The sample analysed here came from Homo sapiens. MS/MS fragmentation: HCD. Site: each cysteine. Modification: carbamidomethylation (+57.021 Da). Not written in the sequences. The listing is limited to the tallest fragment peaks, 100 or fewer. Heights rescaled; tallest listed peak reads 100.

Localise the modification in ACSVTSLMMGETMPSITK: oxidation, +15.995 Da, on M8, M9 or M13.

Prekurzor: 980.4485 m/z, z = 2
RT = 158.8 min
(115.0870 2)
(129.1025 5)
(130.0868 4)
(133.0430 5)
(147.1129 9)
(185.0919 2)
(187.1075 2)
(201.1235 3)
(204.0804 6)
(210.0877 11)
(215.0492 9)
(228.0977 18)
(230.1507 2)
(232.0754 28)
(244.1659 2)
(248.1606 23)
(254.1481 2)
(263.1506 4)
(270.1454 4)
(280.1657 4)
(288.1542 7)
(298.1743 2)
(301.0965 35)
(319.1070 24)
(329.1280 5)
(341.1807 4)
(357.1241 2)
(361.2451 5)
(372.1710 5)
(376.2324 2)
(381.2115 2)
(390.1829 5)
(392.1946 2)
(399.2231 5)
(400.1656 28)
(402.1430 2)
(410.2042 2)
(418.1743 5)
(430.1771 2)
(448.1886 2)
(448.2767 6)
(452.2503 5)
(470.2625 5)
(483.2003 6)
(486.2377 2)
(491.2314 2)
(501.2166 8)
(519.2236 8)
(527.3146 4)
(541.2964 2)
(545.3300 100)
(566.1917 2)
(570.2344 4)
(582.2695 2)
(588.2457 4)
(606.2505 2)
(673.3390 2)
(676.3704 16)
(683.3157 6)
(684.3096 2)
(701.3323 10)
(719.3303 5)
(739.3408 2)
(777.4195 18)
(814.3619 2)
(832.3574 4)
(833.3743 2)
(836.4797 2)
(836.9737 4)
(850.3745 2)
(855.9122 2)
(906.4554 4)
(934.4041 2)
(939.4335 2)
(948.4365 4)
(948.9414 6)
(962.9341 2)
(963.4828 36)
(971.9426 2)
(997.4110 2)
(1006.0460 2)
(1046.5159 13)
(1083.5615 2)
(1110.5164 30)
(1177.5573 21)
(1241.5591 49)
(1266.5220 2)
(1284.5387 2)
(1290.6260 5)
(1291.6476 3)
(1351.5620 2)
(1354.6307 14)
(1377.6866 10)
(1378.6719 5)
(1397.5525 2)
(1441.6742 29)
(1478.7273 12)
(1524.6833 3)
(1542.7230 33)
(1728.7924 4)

Judged by b8 at 850.3745 and y10 at 1110.5164, the fit is to M9 and not to M8. ion(s): y6 at 676.3704, y7 at 777.4195 and y9 at 963.4828 | fits: M9 | does not fit: M13. Site = M9; peptide = ACSVTSLMM[+15.9949]GETMPSITK.

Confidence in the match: almost certain, 99%
Peak annotations: 129.10 y1-H2O | 130.09 y1-NH3 | 133.04 imm(C(cam)) | 147.11 y1 | 185.09 internal PS | 187.11 internal SV | 201.12 internal VT | 204.08 a2 | 230.15 y2-H2O | 232.08 b2 | 248.16 y2 | 270.15 internal SVT-H2O | 280.17 internal PSI-H2O | 288.15 internal SVT | 298.17 internal PSI | 301.10 b3-H2O | 319.11 b3 | 361.25 y3 | 390.18 a4 | 399.22 internal PSIT | 400.17 b4-H2O | 418.17 b4 | 448.19 internal CSVT | 448.28 y4 | 491.23 a5 | 501.22 b5-H2O | 519.22 b5 | 527.31 y5-H2O | 545.33 y5 | 588.25 b6-H2O | 606.25 b6 | 676.37 y6 | 701.33 b7-H2O | 777.42 y7 | 850.37 b8 | 855.91 y16-H2O²⁺ | 906.46 y8 | 963.48 y9 | 971.94 precursor-NH3²⁺ | 997.41 b9 | 1046.52 y10-CH4SO | 1110.52 y10 | 1177.56 y11-CH4SO | 1241.56 y11 | 1266.52 b12-H2O | 1284.54 b12 | 1351.56 b13-CH4SO | 1354.63 y12 | 1397.55 b13-H2O | 1441.67 y13 | 1478.73 y14-CH4SO | 1542.72 y14